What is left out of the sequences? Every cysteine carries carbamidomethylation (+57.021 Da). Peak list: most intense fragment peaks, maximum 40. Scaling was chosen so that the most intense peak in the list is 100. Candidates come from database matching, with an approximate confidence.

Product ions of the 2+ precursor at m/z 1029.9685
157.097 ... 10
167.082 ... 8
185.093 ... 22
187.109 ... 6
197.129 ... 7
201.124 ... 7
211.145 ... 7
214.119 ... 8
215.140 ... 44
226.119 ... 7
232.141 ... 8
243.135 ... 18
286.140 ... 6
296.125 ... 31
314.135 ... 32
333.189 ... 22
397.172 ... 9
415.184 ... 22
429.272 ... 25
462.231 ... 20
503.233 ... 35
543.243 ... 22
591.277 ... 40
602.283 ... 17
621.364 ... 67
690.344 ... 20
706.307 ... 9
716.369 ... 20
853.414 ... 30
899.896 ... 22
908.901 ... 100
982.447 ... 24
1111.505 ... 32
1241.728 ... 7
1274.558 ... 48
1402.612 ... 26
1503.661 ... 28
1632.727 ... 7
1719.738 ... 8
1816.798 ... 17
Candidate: EIPSETQYEEYVEETGR
Estimated confidence: 99%
Elemental formula: C88H131N21O36
Precursor error: +7.7 ppm
Matched intensity: 75%
Measured neutral mass: 2057.922 Da
Residues whose order the peaks leave open: E1-I2, G16-R17
Fragment matches: 157.10 int(PS-CO), 167.08 int(PS-H2O), 185.09 int(PS), 211.15 int(IP), 215.14 a_2, 232.14 y_2, 243.14 b_2, 296.13 int(PSE-H2O), 314.14 int(PSE), 333.19 y_3, 415.18 int(PSET), 462.23 y_4, 543.24 int(PSETQ), 591.28 y_5, 690.34 y_6, 706.31 int(PSETQY), 853.41 y_7, 899.90 y_15-H2O^2+, 908.90 y_15^2+, 982.45 y_8, 1111.51 y_9, 1274.56 y_10, 1402.61 y_11, 1503.66 y_12, 1632.73 y_13, 1719.74 y_14, 1816.80 y_15

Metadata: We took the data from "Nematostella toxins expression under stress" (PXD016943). The sample derives from Nematostella vectensis. Experimental condition: material: whole polyps (3 females pooled); strain: North Carolina population; treatment: control (20 °C, normal conditions). Proteolysis was carried out with trypsin. Note that the data were acquired on Q Exactive with HCD fragmentation.